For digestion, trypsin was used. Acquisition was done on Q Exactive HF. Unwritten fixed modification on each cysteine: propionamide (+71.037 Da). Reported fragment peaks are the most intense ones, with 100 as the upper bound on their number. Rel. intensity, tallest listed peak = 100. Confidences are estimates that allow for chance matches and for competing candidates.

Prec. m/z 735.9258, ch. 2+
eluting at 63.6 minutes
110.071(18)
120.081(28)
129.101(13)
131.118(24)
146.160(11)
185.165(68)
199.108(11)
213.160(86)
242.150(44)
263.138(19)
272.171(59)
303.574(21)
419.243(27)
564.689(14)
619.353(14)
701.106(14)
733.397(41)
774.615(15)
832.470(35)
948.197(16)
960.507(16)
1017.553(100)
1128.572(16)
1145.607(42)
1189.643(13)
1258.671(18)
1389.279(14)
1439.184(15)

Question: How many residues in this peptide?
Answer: 13 residues.

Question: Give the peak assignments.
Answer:
120.08	imm(F)
185.17	a2
213.16	b2
242.15	int LQ
272.17	y2
419.24	y3
619.35	y5
733.40	y6
832.47	y7
960.51	y8
1017.55	y9
1128.57	y10-17
1145.61	y10
1258.67	y11

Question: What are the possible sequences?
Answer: LVLQGQVNSIFPR, probability 99%